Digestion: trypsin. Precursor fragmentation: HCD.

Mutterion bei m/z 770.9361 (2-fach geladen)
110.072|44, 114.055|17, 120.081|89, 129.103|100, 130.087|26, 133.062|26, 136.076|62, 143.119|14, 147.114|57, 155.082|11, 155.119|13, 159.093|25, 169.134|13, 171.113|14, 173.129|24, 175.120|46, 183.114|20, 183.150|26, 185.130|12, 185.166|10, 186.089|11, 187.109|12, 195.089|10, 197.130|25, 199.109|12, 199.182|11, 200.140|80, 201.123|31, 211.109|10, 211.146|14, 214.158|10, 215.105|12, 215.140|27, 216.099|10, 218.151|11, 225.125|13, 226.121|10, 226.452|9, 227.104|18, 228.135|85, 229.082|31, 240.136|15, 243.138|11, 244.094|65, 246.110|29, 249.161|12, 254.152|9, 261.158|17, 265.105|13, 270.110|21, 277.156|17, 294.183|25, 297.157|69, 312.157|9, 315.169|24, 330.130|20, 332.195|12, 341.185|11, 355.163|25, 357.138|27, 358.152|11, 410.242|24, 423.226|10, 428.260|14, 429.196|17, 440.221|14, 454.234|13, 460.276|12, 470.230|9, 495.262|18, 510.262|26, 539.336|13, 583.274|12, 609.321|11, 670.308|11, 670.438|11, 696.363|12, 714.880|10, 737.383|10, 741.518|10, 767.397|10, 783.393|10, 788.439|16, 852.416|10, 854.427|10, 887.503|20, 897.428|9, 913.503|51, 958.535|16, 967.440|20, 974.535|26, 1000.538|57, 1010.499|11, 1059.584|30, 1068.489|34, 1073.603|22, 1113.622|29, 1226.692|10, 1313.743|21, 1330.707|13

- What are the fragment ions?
  147.114 (y1); 218.151 (y2); 460.276 (y4); 913.503 (y8); 1000.538 (y9); 1113.622 (y10); 1313.743 (y12); 228.135 (b2); 315.169 (b3); 129.103 (y1-H2O); 130.087 (y1-NH3); 201.123 (y2-NH3); 211.109 (b2-NH3); 297.157 (b3-H2O); 410.242 (b4-H2O); 200.140 (a2); 355.163 (int. PEQ); 454.234 (int. PEQV); 583.274 (int. PEQVE); 696.363 (int. PEQVEL)

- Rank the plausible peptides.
  #1 NLSLLSPEQVELAK: 99%

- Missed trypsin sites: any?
  No site was missed.